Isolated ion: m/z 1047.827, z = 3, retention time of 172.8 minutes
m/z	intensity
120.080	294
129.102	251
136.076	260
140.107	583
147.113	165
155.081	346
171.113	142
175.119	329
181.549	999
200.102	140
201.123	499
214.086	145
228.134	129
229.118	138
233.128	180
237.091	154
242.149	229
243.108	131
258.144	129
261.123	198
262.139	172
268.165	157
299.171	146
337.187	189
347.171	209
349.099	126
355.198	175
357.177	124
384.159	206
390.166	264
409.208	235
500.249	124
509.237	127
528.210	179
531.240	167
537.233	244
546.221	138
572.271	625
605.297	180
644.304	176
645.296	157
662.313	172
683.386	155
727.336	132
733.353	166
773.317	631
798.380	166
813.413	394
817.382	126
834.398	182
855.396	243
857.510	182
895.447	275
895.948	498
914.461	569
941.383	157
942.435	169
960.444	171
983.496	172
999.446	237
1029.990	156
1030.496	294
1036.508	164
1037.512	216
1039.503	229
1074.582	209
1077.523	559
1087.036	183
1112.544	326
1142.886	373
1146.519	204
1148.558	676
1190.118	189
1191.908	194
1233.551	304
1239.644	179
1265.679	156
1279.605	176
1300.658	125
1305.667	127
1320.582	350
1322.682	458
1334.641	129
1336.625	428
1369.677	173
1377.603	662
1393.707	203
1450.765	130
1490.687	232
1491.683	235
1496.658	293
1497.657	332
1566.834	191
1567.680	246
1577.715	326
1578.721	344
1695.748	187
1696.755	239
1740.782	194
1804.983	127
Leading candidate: QAFTDVATGSLGQGLGAAC[+57.0215]GMAYTGK[+56.0262]YFDK
Probability correct: 90%
Modifications: carbamidomethylation on C19 and propionylation on K26 | Monoisotopic mass: 3140.4583 Da | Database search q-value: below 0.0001 | Taxon: Homo sapiens | Observed mass: 3140.459 Da | Residues the ladder does not order: Q1-A2, T4-V6, G9-G12, Q13-L15, G16-A17, M21-A22, G25-K26
What each peak is: 120.080: Imm-F, 129.102: y1-H2O, 136.076: Imm-Y, 147.113: y1, 200.102: b2, 228.134: GLG internal, 242.149: LGA internal, 243.108: GQG internal, 258.144: GSL internal, 262.139: y2, 299.171: LGQ internal, 347.171: b3, 349.099: C[+57.0215]GM internal, 409.208: y3, 546.221: b5-NH3, 572.271: y4, 644.304: b6-H2O, 662.313: b6, 733.353: b7, 813.413: y6, 834.398: b8, 914.461: y7, 960.444: b10-H2O, 1077.523: y8, 1148.558: b12, 1279.605: y10, 1336.625: y11, 1496.658: y12, 1497.657: y12 M+1, 1567.680: y13, 1695.748: y15, 1696.755: y15 M+1

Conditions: Species listed for the study: Escherichia coli and Homo sapiens. Recorded for this sample: strain: A549; material: cells; treatment: 4% formaldehyde fixation; dose: 1 mM labeling reagent; time: 30 min labeling; medium: Ham's F-12K with 10% FBS. The peptides come from proteins digested with trypsin. Note that the data were acquired on Orbitrap Eclipse with HCD fragmentation.